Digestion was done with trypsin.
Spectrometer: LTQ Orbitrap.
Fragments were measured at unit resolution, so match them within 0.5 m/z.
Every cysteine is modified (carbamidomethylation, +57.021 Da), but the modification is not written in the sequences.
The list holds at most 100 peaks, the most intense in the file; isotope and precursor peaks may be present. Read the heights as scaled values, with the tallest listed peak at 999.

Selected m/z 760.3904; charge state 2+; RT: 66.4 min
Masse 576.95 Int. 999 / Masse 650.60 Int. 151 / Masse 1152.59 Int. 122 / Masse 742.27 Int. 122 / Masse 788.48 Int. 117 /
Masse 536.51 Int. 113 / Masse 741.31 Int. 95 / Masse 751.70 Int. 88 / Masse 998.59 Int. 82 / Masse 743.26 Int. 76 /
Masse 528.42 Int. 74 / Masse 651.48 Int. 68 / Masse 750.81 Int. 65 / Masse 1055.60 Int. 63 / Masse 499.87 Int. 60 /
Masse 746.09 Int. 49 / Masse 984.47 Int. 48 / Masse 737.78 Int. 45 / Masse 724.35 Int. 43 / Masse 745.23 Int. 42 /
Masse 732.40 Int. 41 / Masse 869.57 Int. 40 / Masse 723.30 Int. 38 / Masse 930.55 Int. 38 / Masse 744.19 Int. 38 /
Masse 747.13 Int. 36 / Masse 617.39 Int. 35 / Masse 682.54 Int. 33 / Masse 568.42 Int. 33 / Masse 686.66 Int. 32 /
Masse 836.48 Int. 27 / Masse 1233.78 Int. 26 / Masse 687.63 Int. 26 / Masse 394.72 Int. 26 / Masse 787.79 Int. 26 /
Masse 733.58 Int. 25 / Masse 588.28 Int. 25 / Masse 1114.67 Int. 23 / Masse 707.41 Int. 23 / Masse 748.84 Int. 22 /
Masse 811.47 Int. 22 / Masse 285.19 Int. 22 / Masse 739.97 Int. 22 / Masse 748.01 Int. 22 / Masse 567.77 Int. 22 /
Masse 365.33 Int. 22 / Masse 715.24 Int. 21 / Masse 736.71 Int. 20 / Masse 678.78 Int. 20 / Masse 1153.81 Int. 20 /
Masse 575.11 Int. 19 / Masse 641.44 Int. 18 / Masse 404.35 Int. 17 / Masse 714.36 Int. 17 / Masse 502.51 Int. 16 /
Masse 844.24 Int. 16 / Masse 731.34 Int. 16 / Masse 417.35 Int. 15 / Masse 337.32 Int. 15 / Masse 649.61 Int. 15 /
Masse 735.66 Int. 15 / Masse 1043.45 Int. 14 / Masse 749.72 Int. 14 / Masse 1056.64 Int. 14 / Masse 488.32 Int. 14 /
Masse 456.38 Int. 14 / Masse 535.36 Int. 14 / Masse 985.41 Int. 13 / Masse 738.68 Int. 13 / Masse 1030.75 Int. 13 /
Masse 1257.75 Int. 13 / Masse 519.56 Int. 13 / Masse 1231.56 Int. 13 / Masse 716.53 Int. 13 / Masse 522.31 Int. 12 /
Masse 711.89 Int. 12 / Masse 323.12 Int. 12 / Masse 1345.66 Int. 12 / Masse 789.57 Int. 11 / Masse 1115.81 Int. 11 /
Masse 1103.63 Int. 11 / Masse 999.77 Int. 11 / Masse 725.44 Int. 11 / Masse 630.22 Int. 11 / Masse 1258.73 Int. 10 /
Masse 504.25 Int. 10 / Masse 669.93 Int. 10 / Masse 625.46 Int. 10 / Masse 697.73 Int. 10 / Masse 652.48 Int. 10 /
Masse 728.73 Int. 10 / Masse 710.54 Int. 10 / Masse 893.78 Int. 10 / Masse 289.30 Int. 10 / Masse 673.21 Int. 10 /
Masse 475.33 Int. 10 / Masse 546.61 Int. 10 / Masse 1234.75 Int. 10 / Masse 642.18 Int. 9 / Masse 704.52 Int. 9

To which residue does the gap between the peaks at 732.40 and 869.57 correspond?
The step is 137.17; histidine (H) has residue mass 137.06 and matches it.

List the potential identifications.
YGFPGPIHDLQNR[+6.0201]
Certainty: 99%

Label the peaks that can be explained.
394.72 is y6++; 499.87 is y8++; 528.42 is y9++; 536.51 is y4; 576.95 is y10++; 650.60 is y11++; 732.40 is b7; 733.58 is b7 iso1; 751.70 is parent-H2O++; 788.48 is y6; 789.57 is y6 iso1; 869.57 is b8; 984.47 is b9; 985.41 is b9 iso1; 998.59 is y8; 999.77 is y8 iso1; 1055.60 is y9; 1056.64 is y9 iso1; 1152.59 is y10

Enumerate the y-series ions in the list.
y4, y6, y8, y9, y10 and y11.

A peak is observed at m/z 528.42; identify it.
m/z 528.42 is identified as y9++, representing the last 9 residues (GPIHDLQNR), charge 2+.